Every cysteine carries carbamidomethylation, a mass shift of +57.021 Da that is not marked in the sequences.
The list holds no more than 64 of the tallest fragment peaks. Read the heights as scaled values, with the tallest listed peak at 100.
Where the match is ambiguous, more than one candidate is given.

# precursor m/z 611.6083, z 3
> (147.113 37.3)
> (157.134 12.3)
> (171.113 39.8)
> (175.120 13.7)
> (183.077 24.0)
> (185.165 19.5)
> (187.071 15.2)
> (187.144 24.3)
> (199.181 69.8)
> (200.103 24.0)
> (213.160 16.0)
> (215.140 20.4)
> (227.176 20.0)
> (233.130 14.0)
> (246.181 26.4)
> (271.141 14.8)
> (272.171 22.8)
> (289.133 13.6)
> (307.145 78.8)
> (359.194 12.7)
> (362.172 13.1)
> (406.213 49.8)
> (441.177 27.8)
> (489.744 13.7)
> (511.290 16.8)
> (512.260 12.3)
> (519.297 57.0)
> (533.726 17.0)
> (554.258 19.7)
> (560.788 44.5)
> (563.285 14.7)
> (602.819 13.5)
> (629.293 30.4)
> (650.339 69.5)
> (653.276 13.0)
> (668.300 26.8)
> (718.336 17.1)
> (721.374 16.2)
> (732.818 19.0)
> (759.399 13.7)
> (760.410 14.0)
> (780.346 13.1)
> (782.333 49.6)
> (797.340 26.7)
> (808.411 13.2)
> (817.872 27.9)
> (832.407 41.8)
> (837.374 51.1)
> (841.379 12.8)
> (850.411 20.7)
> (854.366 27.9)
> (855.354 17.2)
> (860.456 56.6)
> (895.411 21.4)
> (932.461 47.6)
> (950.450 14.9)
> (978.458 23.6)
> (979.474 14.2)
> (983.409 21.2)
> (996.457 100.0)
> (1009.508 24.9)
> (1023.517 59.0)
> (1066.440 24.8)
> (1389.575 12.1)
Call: SSEHINEGET(fo)AMLVCK (confidence 90%)
Mods: formylation on T10; Chemical formula: C74H121N21O29S2; Theoretical neutral mass: 1831.8080 Da; Bonds covered: 12 of 15; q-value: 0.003; Protein match: Basigin (BSG, P35613); Residues: 228-243; Observed mass: 1831.803 Da; Residues the ladder does not order: S1-H4
Peak labels: 147.113 y(1)+, 307.145 y(2)+, 406.213 y(3)+, 519.297 y(4)+, 650.339 y(5)+, 721.374 y(6)+, 850.411 y(7)+, 441.177 b(4)+, 554.258 b(5)+, 668.300 b(6)+, 797.340 b(7)+, 854.366 b(8)+, 983.409 b(9)+, 289.133 y(2)-H2O+, 832.407 y(7)-H2O+

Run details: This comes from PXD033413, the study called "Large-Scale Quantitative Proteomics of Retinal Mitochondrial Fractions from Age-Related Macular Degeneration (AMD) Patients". The sample under study is from Homo sapiens. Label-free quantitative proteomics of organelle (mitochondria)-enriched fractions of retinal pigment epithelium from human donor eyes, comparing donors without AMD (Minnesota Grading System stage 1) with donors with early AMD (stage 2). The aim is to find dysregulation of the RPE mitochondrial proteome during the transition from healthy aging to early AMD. The peptides result from digestion with trypsin. What were the spectra measured on? Orbitrap Fusion Lumos.